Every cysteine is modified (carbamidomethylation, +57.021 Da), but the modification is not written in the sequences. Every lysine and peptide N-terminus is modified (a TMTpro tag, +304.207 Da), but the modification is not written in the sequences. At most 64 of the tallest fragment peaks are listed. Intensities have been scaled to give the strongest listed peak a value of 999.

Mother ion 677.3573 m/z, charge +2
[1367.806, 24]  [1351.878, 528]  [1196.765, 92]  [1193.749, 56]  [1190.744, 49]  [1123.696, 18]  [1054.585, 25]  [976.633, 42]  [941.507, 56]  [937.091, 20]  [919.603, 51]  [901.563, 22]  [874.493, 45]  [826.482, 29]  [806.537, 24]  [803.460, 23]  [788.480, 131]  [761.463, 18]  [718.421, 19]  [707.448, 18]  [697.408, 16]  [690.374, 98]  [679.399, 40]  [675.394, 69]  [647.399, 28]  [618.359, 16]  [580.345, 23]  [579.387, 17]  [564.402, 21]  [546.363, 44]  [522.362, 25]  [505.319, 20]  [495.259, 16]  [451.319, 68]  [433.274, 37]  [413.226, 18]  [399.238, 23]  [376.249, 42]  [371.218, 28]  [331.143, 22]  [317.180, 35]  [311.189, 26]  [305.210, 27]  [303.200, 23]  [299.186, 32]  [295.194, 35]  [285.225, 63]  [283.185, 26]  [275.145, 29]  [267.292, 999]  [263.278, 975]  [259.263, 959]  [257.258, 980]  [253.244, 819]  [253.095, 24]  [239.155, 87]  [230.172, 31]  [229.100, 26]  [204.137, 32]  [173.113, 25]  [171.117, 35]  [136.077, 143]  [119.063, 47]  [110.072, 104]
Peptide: QFVFDLHSG
Match confidence: tentative
Measured neutral mass: 1352.700 Da
Identified fragments: 433.274 -> b1, 580.345 -> b2, 679.399 -> b3, 826.482 -> b4, 941.507 -> b5, 1054.585 -> b6, 110.072 -> immonium H

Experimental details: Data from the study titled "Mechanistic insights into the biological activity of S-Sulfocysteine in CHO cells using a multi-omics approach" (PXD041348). Sample source (organism): Cricetulus griseus. Sample conditions: run type: fraction series; strain: CHO-K1 GS; material: cells; extract: tryptic peptides, high pH reversed-phase fraction; fraction: fraction 3. Digest: trypsin. The spectra were recorded on timsTOF Pro.